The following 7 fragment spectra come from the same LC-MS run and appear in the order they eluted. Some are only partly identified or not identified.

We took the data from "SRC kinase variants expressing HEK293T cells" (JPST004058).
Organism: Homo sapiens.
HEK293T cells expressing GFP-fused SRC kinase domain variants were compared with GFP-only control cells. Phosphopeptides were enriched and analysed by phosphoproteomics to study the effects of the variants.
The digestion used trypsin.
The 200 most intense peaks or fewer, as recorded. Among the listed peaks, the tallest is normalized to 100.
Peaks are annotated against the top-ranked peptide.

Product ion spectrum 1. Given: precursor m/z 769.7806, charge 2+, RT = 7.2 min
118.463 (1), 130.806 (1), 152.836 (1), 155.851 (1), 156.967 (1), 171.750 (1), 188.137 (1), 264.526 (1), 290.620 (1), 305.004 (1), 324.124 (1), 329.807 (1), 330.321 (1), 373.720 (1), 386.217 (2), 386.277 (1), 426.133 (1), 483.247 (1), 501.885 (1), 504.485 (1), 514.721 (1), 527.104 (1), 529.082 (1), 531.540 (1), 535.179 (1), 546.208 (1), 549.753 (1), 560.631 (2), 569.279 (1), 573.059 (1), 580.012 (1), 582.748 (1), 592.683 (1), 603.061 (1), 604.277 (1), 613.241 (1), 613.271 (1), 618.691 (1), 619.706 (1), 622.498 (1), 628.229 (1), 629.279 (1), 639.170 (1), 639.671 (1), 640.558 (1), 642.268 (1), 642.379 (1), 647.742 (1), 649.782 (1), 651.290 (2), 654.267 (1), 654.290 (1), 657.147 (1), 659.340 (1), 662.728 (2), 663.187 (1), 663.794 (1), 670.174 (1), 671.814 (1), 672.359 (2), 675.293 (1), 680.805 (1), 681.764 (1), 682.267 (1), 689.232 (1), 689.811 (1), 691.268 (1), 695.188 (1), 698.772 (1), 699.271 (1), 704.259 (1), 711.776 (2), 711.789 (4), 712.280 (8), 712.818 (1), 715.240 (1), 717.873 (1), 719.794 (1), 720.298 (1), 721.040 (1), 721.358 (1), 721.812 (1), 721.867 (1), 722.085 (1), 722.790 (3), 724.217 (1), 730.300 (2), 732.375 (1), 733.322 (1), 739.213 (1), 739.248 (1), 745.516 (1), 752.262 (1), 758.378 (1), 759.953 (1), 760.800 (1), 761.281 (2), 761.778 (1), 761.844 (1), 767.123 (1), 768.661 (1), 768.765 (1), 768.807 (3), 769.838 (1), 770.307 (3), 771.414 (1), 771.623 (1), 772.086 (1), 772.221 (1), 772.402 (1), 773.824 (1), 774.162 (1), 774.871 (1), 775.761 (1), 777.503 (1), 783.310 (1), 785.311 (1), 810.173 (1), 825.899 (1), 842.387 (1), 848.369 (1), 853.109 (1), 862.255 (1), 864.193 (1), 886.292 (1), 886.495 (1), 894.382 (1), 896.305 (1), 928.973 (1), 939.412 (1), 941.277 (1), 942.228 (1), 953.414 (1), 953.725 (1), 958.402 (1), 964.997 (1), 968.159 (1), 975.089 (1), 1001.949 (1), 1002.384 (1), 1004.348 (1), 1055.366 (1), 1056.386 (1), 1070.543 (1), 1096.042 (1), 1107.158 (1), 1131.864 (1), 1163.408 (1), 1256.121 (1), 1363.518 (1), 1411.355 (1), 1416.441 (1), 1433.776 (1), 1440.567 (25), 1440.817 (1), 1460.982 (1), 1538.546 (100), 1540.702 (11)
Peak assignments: 1538.546 is p; 386.217 is y3; 783.310 is y6; 613.241 is y10-H3PO4^2+; 739.213 is b6-NH3; 939.412 is y7; 1055.366 is b9-H3PO4; 654.267 is y5
Peptide call: SQGC[+57.0215]S[+79.9663]RETS[+79.9663]PNR (possible) / S[+79.9663]QGC[+57.0215]SRETS[+79.9663]PNR (unlikely)

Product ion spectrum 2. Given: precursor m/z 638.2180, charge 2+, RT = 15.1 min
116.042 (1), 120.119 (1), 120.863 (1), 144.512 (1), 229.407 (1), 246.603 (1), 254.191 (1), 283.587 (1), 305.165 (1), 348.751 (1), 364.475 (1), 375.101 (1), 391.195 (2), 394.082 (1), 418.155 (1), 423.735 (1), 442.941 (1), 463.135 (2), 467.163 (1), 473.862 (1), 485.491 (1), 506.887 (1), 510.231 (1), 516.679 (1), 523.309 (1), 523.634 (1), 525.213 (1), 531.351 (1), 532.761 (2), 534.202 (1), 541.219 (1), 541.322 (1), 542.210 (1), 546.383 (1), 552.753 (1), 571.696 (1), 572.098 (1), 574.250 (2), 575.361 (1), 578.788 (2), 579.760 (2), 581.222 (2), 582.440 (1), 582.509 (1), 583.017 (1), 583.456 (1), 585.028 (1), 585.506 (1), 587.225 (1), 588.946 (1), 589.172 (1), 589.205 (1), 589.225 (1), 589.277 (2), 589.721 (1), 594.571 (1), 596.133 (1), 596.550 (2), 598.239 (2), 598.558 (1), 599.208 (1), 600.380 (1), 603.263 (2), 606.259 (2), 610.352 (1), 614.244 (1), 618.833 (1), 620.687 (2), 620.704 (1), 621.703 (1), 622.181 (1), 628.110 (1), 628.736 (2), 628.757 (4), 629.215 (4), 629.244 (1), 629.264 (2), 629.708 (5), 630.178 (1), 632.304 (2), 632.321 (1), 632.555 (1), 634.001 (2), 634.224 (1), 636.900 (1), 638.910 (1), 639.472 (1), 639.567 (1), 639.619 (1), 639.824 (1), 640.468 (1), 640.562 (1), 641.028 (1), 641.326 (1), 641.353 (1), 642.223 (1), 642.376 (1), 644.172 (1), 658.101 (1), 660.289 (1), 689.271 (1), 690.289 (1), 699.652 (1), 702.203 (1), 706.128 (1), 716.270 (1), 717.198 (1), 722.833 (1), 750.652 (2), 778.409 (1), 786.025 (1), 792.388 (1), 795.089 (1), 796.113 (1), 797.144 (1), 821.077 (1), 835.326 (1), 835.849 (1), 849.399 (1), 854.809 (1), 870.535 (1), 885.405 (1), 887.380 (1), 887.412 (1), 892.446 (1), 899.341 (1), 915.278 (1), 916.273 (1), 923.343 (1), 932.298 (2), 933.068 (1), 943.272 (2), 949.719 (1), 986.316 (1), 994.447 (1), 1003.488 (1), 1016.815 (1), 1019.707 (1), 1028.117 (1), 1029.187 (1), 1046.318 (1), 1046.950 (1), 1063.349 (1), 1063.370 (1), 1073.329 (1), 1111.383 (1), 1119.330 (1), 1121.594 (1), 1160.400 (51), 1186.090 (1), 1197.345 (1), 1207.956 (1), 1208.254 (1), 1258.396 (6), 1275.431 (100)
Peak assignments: 1275.431 is p; 1160.400 is y7; 629.708 is p-NH3^2+; 629.215 is p-H2O^2+; 932.298 is y5; 574.250 is y3; 915.278 is y5-NH3; 571.696 is y7-H2O^2+; 589.225 is p-H3PO4^2+; 589.721 is p-H3PO4^2+ iso1; 1046.318 is y6-NH3; 1063.349 is y6; 689.271 is y4; 418.155 is y2
Peptide call: DPMY[+79.9663]DRY[+79.9663]R (probable)
Elemental formula: C48H72N14O21P2S
Theoretical neutral mass: 1274.4192 Da
Organism: Homo sapiens
Order taken from the database: Y7-R8

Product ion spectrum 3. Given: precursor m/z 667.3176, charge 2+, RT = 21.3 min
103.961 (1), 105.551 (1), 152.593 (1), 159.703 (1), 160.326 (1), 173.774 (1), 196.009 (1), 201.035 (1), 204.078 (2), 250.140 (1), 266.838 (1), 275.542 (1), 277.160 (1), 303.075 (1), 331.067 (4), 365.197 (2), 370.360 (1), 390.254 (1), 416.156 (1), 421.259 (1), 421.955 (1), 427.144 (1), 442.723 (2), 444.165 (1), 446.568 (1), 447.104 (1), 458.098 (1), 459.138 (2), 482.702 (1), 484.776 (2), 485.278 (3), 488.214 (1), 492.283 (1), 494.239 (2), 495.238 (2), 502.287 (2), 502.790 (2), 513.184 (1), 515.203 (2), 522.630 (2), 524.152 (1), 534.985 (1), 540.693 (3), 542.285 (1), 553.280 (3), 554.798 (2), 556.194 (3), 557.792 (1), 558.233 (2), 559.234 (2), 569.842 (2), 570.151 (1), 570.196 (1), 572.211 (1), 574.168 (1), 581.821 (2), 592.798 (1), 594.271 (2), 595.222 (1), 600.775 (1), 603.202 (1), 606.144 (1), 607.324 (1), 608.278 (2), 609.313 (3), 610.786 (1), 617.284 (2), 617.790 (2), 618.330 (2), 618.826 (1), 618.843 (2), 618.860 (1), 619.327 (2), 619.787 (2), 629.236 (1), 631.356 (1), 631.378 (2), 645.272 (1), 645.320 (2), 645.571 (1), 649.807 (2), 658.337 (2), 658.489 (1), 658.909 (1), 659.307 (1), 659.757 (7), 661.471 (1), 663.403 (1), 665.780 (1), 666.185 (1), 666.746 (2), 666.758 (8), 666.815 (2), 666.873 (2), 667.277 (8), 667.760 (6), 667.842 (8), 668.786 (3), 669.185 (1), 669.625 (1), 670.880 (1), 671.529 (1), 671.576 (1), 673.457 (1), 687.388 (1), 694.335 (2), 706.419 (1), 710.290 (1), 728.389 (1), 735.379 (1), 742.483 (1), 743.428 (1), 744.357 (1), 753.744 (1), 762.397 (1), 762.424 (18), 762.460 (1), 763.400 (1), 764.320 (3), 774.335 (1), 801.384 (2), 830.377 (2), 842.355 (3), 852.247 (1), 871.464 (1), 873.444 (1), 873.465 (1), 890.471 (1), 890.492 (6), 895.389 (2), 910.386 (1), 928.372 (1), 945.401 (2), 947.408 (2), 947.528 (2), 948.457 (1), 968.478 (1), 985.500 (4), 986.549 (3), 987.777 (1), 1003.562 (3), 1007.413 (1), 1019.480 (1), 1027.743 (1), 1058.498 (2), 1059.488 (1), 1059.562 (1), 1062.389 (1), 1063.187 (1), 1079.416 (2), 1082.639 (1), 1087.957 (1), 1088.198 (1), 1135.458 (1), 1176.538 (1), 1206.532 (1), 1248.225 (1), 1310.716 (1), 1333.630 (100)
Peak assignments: 1333.630 is p; 762.424 is y7; 890.492 is y8; 331.067 is b2; 1003.562 is y9; 842.355 is b7; 986.549 is y9-NH3; 594.271 is b10^2+; 502.287 is y9^2+; 502.790 is y9^2+ iso1; 618.330 is p-H3PO4^2+; 303.075 is a2; 416.156 is a3; 572.211 is b4; 873.444 is y8-NH3; 618.826 is p-H3PO4^2+ iso1; 629.236 is b5; 687.388 is y6-H2O; 631.356 is y5-NH3; 492.283 is y4
Peptide call: SY[+79.9663]IQGGRPFTK (probable) / S[+79.9663]YIQGGRPFTK (unlikely)
Elemental formula: C57H89N16O19P
Theoretical neutral mass: 1332.6228 Da
Organism: Homo sapiens
Order taken from the database: S1-Y2, G6-R7, P8-T10

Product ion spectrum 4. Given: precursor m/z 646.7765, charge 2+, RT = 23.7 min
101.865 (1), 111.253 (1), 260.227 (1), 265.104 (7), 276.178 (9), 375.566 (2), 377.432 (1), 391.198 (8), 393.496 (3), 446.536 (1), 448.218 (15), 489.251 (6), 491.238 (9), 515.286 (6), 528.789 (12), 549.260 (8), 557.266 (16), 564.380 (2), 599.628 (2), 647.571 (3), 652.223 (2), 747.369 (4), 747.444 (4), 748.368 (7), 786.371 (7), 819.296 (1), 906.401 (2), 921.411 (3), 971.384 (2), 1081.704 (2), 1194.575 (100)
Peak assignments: 448.218 is y4; 549.260 is y5; 391.198 is y3; 786.371 is y8-H2O; 747.369 is b8-H3PO4; 971.384 is y9
Peptide call: [-17.0265]-QPLS[+79.9663]PSATGDTR (possible) / [-17.0265]-QPLSPS[+79.9663]ATGDTR (unlikely)
Organism: Homo sapiens

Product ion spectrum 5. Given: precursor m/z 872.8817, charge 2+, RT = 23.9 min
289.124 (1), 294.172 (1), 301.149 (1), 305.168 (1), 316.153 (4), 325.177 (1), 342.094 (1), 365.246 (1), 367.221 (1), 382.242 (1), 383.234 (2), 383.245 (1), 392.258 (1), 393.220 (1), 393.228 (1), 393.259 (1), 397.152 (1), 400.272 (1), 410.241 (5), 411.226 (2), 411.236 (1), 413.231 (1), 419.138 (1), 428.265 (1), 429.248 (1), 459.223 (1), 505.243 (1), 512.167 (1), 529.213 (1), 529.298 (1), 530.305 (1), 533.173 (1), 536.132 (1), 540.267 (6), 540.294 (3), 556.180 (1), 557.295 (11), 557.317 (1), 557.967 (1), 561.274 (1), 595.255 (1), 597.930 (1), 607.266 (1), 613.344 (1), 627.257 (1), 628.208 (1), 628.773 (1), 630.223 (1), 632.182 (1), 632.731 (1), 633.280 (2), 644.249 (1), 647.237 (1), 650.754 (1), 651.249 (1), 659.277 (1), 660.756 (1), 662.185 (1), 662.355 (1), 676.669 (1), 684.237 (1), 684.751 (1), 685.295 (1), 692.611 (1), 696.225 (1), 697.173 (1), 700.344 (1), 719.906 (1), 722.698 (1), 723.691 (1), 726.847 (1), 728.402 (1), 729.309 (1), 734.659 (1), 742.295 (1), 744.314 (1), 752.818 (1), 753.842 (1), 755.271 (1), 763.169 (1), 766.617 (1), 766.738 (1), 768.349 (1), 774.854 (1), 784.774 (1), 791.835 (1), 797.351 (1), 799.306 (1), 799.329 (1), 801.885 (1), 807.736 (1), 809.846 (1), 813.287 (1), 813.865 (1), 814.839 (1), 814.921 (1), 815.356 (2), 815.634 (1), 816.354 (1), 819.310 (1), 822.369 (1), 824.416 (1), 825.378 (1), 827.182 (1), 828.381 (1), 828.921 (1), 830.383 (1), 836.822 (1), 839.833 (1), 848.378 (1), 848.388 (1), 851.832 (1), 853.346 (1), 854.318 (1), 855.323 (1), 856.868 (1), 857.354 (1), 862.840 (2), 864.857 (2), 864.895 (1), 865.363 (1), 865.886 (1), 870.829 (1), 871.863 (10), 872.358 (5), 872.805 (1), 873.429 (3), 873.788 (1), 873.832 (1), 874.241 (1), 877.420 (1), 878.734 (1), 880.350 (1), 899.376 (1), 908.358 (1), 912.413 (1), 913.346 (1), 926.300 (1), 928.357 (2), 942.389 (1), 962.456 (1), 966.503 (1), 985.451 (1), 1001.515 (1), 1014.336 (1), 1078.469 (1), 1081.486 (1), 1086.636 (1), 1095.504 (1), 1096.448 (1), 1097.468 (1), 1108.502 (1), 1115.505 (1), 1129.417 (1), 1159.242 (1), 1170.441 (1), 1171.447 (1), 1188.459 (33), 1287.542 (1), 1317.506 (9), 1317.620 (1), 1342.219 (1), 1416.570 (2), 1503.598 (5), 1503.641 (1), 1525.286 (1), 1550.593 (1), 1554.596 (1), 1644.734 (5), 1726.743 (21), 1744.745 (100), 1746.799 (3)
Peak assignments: 1744.745 is p; 1188.459 is y9; 557.295 is b5; 1317.506 is y10; 540.267 is b5-NH3; 1503.598 is y12; 410.241 is b4-H2O; 316.153 is internal SVE; 1416.570 is y11; 411.226 is b4-NH3; 633.280 is y5; 1170.441 is y9-H2O; 556.180 is internal PY[+79.9663]SQ; 1171.447 is y9-H2O iso1; 848.378 is y7; 529.298 is a5; 880.350 is b7-NH3; 744.314 is y6-NH3
Peptide call: QLSVEPY[+79.9663]SQEEAER (possible) / QLSVEPYS[+79.9663]QEEAER (unlikely)
Organism: Homo sapiens

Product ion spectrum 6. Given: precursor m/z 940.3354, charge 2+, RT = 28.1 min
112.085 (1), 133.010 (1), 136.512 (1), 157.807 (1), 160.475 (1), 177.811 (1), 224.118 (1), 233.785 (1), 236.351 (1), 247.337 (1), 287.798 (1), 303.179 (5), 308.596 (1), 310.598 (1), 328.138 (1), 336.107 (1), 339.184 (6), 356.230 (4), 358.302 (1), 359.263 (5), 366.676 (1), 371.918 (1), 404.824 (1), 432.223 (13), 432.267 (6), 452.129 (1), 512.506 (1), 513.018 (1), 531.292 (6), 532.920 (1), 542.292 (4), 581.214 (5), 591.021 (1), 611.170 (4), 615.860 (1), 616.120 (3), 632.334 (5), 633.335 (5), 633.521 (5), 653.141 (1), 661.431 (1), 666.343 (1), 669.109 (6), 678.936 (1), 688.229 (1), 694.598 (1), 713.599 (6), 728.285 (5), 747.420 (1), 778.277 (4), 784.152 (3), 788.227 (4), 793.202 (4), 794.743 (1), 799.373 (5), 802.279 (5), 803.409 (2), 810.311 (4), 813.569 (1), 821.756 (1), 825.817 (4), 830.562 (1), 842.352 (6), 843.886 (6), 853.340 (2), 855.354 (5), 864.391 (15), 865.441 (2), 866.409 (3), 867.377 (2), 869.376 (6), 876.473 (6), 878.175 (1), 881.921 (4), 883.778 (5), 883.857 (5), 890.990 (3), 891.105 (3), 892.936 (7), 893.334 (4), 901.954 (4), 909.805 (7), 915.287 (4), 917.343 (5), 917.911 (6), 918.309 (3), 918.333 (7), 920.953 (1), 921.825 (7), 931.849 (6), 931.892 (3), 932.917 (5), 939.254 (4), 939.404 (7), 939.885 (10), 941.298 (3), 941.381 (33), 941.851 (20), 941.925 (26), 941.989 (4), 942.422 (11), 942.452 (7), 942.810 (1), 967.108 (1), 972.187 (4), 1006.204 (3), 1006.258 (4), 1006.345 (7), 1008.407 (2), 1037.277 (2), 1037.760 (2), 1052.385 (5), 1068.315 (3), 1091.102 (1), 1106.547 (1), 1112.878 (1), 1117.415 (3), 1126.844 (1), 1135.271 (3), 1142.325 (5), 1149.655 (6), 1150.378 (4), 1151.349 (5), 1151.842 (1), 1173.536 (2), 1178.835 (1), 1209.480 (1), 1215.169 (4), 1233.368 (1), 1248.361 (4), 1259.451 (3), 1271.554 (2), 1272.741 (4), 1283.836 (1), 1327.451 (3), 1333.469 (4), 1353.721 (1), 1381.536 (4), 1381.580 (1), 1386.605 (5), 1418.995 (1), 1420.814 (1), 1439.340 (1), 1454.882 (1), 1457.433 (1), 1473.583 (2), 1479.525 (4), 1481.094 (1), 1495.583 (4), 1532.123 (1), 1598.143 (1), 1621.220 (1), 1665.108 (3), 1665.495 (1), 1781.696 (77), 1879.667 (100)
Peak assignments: 1879.667 is p; 432.223 is y3; 531.292 is y4; 632.334 is y5; 303.179 is y2; 728.285 is y12-H2O^2+; 1150.378 is b9-H3PO4; 1479.525 is b12-H3PO4; 793.202 is b6-H3PO4; 810.311 is y13-NH3^2+; 1248.361 is b9; 1135.271 is b8; 1006.204 is b7; 1473.583 is y12; 1037.277 is b8-H3PO4; 1173.536 is y10-H3PO4
Peptide call: Y[+79.9663]YSDS[+79.9663]DDELTVEQR (possible) / YYS[+79.9663]DS[+79.9663]DDELTVEQR (unlikely) / YY[+79.9663]SDS[+79.9663]DDELTVEQR (unlikely)
Organism: Homo sapiens

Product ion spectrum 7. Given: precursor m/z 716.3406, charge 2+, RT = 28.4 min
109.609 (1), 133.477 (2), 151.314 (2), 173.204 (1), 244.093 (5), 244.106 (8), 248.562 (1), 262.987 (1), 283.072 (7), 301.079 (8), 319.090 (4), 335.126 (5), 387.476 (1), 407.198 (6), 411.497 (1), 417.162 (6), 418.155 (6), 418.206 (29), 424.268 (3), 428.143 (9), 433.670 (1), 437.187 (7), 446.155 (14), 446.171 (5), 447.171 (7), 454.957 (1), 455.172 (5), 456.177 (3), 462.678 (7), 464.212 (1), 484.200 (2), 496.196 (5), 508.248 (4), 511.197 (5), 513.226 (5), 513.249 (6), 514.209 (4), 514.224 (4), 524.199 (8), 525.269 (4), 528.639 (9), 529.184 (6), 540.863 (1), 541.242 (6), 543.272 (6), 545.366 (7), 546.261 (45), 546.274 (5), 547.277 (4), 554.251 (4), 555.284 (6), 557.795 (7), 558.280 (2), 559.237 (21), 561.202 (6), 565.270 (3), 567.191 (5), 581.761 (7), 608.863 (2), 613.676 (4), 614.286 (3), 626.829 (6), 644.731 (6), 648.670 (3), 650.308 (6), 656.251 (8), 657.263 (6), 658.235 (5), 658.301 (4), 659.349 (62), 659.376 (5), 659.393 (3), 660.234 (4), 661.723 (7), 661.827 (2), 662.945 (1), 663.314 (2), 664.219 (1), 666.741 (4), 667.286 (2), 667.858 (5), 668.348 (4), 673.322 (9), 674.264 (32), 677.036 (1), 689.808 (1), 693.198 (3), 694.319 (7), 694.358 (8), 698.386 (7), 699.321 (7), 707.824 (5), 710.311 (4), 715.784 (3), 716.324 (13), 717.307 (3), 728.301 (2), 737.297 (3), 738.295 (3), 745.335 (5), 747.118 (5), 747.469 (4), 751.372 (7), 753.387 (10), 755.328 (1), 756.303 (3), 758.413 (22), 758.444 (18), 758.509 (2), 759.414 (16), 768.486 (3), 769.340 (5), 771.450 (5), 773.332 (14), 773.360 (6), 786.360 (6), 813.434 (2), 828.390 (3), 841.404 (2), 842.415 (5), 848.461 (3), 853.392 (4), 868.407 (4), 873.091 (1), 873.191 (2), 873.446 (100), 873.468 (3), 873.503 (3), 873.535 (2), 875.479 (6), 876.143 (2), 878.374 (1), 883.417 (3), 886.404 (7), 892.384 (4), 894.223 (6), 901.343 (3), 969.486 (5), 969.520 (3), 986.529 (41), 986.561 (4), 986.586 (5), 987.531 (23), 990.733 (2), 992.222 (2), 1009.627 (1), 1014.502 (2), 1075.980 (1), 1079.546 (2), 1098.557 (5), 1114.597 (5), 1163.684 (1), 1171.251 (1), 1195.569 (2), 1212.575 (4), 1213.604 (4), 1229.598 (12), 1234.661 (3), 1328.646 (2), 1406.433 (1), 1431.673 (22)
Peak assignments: 873.446 is y7; 659.349 is y5; 546.261 is y4; 986.529 is y8; 674.264 is b6; 418.206 is y3; 987.531 is y8 iso1; 758.413 is y6; 1431.673 is p; 559.237 is b5; 759.414 is y6 iso1; 446.155 is b4; 773.332 is b7; 1229.598 is y10; 428.143 is b4-H2O; 656.251 is b6-H2O; 557.795 is y9^2+; 886.404 is b8; 650.308 is y11-NH3^2+; 418.155 is a4; 707.824 is p-NH3^2+; 969.486 is y8-NH3; 745.335 is a7; 244.093 is internal DQ; 1114.597 is y9; 1212.575 is y10-NH3; 868.407 is b8-H2O; 756.303 is b7-NH3; 755.328 is b7-H2O
Peptide call: DSDQLDVIQENR (confident)
Elemental formula: C57H94N18O25
Theoretical neutral mass: 1430.6638 Da
Organism: Homo sapiens
Order taken from the database: D1-S2, E10-R12